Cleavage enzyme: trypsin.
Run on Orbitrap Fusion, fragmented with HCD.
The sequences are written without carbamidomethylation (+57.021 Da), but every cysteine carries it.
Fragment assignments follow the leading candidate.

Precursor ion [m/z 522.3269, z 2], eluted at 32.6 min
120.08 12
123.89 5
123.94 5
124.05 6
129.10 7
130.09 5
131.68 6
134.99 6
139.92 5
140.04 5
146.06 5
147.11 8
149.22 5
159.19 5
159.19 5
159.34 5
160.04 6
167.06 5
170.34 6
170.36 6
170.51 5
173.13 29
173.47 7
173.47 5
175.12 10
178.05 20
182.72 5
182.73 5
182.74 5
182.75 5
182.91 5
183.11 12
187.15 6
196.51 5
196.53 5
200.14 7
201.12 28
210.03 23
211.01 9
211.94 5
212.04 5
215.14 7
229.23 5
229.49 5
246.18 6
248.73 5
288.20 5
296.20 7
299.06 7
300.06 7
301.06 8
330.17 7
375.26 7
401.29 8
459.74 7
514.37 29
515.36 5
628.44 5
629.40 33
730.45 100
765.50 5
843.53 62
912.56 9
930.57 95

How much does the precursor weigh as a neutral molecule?
Mass (neutral) 1042.639 Da, computed as (m/z − 1.00728) × 2.

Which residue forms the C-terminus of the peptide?
Arginine, written R.

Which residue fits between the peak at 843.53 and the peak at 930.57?
Gap of 87.04 observed, consistent with residue mass 87.03 for serine (S).

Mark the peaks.
173.13: a2
175.12: y1
183.11: b2-H2O
187.15: internal IT-CO
201.12: b2
215.14: internal IT
288.20: y2
296.20: b3-H2O
330.17: internal ITD
401.29: y3
514.37: y4
629.40: y5
730.45: y6
843.53: y7
912.56: y8-H2O
930.57: y8

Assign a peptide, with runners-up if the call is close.
ISITDLLLR - 99%

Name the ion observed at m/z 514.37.
The signal at m/z 514.37 corresponds to y4, namely the last 4 residues (LLLR), charge 1+.